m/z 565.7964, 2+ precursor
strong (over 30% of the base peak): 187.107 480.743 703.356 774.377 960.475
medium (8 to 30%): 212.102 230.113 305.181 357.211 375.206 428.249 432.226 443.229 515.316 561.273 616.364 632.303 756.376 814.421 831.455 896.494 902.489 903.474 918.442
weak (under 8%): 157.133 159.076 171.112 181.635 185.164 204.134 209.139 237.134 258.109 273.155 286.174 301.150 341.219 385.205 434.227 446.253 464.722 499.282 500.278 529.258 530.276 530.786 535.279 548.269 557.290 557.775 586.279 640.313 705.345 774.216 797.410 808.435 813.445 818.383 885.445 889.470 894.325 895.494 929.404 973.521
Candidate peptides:
1. AVK[+58.0055]AAAEGPMK - 75%
Neutral mass: 1129.578 Da
Peak assignments:
  171.112 b2
  258.109 internal-AEG
  286.174 internal-VK[+58.0055]
  357.211 b3
  375.206 y3
  428.249 b4
  432.226 y4
  480.743 y9²⁺
  499.282 b5
  530.276 y10²⁺
  561.273 y5
  632.303 y6
  756.376 b8
  774.377 y8
  960.475 y9

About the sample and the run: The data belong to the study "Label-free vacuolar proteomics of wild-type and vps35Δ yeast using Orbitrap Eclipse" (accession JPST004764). The origin of the sample is Saccharomyces cerevisiae. Sample conditions: strain: BY4741; material: isolated vacuoles; genotype: vps35 deletion; time: stationary phase. The proteins underwent trypsin digestion. Fragmentation: HCD; instrument: Orbitrap Eclipse.